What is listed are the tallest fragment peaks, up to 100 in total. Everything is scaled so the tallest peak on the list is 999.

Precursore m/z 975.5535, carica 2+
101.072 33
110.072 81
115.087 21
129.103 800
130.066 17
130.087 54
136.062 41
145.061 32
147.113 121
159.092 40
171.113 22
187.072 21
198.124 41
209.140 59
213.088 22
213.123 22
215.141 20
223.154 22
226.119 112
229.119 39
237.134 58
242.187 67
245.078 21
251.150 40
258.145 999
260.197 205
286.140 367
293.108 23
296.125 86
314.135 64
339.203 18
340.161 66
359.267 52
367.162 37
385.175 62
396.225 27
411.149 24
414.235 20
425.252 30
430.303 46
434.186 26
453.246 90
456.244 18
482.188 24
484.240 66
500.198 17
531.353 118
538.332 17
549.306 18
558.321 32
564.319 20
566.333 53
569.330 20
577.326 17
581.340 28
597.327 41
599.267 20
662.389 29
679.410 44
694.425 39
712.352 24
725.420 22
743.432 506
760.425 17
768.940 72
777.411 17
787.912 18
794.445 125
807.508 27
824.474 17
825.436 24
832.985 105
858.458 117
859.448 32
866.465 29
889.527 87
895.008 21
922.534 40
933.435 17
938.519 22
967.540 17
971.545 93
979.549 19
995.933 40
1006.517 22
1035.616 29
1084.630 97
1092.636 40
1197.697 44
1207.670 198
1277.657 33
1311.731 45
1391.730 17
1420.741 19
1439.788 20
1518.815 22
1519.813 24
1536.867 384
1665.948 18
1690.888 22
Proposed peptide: [+57.0215]-DIKPQNLLLDPDTAVLK (confidence 65%); else D[+57.0215]IKPQNLLLDPDTAVLK (confidence 20%)
From protein: Glycogen synthase kinase-3 beta (GSK3B, P49841); Precursor neutral mass: 1949.092 Da
Labelled peaks (first sequence): y1 at 147.11 | y2 at 260.20 | y3 at 359.27 | y4 at 430.30 | y5 at 531.35 | y7 at 743.43 | y8 at 858.46 | y9 at 971.55 | y10 at 1084.63 | y11 at 1197.70 | y14 at 1536.87 | y14^2 at 768.94 | y15^2 at 832.99 | y16^2 at 889.53 | b2 at 286.14 | b3 at 414.24 | b7 at 866.47 | b8 at 979.55 | b9 at 1092.64 | b10 at 1207.67 | b15 at 1690.89 | y1-H2O at 129.10 | y1-NH3 at 130.09 | y2-H2O at 242.19 | y7-H2O at 725.42 | y14-NH3^2 at 760.43 | y15-NH3^2 at 824.47 | b3-H2O at 396.23 | b14-NH3^2 at 787.91 | a1 at 145.06 | a2 at 258.15 | AV internal at 171.11 | PQ-CO internal at 198.12 | DP internal at 213.09 | PQ internal at 226.12 | LD internal at 229.12 | PDT-H2O internal at 296.13 | PDT internal at 314.14 | PQN internal at 340.16 | PDTA internal at 385.18 | PQNL internal at 453.25 | PDTAV internal at 484.24 | PQNLL internal at 566.33 | PDTAVL internal at 597.33 | PQNLLL internal at 679.41 | imm. Q at 101.07

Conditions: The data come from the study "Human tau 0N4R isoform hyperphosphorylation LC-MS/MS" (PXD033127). Organism(s): Homo sapiens. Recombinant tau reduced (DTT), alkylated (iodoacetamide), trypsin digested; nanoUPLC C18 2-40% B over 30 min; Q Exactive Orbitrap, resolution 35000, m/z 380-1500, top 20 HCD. Sample details: material: recombinant tau 0N4R protein; genotype: wild type tau; treatment: PKA then GSK-3beta phosphorylation. Protease: trypsin. The spectra were recorded on Q Exactive.